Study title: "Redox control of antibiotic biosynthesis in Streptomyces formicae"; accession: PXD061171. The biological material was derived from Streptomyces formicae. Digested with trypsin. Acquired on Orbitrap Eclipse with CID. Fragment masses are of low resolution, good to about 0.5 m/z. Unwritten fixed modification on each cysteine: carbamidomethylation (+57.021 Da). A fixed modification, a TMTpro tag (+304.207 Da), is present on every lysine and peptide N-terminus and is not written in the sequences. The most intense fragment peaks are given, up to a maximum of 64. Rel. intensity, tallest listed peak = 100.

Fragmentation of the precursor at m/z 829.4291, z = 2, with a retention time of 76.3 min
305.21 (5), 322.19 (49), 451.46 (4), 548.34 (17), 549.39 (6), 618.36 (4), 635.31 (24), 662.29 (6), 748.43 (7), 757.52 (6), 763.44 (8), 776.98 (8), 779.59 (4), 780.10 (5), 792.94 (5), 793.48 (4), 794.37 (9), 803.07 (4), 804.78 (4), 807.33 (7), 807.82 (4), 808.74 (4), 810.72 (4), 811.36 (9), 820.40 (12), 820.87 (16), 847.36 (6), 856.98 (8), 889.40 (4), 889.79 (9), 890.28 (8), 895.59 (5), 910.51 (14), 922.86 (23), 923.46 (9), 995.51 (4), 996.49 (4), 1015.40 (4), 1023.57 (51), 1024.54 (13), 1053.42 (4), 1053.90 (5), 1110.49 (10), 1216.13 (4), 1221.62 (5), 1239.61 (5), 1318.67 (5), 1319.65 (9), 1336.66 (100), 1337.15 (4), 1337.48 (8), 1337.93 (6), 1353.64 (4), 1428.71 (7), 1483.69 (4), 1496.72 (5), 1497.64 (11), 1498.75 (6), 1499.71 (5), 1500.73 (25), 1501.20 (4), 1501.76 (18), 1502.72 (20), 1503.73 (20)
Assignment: NENTFLPTN(+0.98)FR (secure, 99%)
Molecular formula: C68[13C]7H113N17[15N]2O23
Bonds covered: 8 of 10
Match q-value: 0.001
Protein match: glycerophosphodiester phosphodiesterase (KY5_1352c, A0A291Q3N0)
Residues: 339-349
Neutral mass: 1656.844 Da
Order taken from the database: P7-N9
Marked peaks:
305.21 5 y2-NH3
322.19 49 y2
451.46 4 ?
548.34 17 b2
549.39 6 b2 M+1
618.36 4 y5-NH3
635.31 24 y5
662.29 6 b3
748.43 7 y6
757.52 6 ?
763.44 8 b4
776.98 8 ?
779.59 4 ?
780.10 5 ?
792.94 5 ?
793.48 4 ?
794.37 9 ?
803.07 4 ?
804.78 4 ?
807.33 7 ?
807.82 4 ?
808.74 4 ?
810.72 4 ?
811.36 9 ?
820.40 12 parent-H2O++
820.87 16 ?
847.36 6 ?
856.98 8 ?
889.40 4 ?
889.79 9 ?
890.28 8 ?
895.59 5 y7
910.51 14 b5
922.86 23 ?
923.46 9 ?
995.51 4 ?
996.49 4 ?
1015.40 4 ?
1023.57 51 b6
1024.54 13 b6 M+1
1053.42 4 ?
1053.90 5 ?
1110.49 10 y9
1216.13 4 ?
1221.62 5 ?
1239.61 5 y10
1318.67 5 b9-H2O
1319.65 9 b9-NH3
1336.66 100 b9
1337.15 4 ?
1337.48 8 ?
1337.93 6 ?
1353.64 4 ?
1428.71 7 ?
1483.69 4 b10
1496.72 5 ?
1497.64 11 ?
1498.75 6 ?
1499.71 5 ?
1500.73 25 ?
1501.20 4 ?
1501.76 18 ?
1502.72 20 ?
1503.73 20 ?